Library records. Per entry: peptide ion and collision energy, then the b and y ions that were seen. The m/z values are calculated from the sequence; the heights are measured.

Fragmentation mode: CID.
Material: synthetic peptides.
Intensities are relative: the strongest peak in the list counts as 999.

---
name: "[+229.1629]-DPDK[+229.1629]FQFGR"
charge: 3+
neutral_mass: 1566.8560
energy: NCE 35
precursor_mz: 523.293
mz_array: [175.119, 345.197, 379.209, 457.771, 506.301, 507.267, 531.305, 557.277, 595.335, 612.340, 654.336, 668.869, 697.379]
intensity_array: [30, 579, 20, 90, 549, 380, 50, 300, 160, 999, 50, 120, 140]
ann: ["y1", "b1", "y3", "b4 2+", "y6 2+", "y4", "b5 2+", "b3", "b6 2+", "y8 2+", "y5", "b7 2+", "b8 2+"]

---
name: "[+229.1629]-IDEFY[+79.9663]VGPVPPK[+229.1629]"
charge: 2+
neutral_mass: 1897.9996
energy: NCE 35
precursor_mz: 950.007
mz_array: [343.254, 376.276, 458.281, 473.328, 570.381, 587.324, 734.392, 766.502, 823.524, 922.592, 977.422, 1076.490, 1133.512, 1165.622, 1230.565, 1312.690, 1329.633, 1426.686, 1556.760]
intensity_array: [20, 340, 160, 100, 979, 70, 70, 60, 170, 70, 120, 280, 120, 20, 20, 60, 999, 20, 30]
ann: ["b1", "y1", "b2", "y2", "y3", "b3", "b4", "y5", "y6", "y7", "b5", "b6", "b7", "y8", "b8", "y9", "b9", "b10", "y11"]

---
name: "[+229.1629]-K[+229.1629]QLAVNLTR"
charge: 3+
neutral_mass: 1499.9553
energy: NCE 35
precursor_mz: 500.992
mz_array: [175.119, 276.167, 294.218, 358.247, 389.251, 414.789, 450.308, 556.863, 587.428, 602.362, 613.405, 663.929, 673.399, 786.483, 899.608, 914.542]
intensity_array: [100, 20, 80, 190, 10, 240, 340, 679, 20, 80, 440, 320, 999, 70, 10, 60]
ann: ["y1", "y2", "b1 2+", "b2 2+", "y3", "b3 2+", "b4 2+", "b6 2+", "b1", "y5", "b7 2+", "b8 2+", "y6", "y7", "b4", "y8"]

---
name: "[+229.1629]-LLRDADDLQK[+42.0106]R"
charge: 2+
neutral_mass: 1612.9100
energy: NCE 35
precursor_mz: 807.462
mz_array: [343.254, 345.224, 456.338, 457.269, 473.283, 514.782, 571.324, 579.797, 586.367, 612.439, 635.354, 636.339, 701.394, 720.406, 727.466, 798.503, 816.421, 887.458, 913.530, 1002.485, 1028.557, 1141.641, 1158.586, 1269.700, 1439.806]
intensity_array: [40, 20, 50, 30, 20, 60, 30, 30, 989, 70, 10, 20, 909, 100, 250, 729, 40, 230, 999, 130, 879, 40, 10, 50, 110]
ann: ["b1", "y2", "b2", "b6 2+", "y3", "b7 2+", "b8 2+", "y9 2+", "y4", "b3", "b9 2+", "y10 2+", "y5", "b10 2+", "b4", "b5", "y6", "y7", "b6", "y8", "b7", "b8", "y9", "b9", "b10"]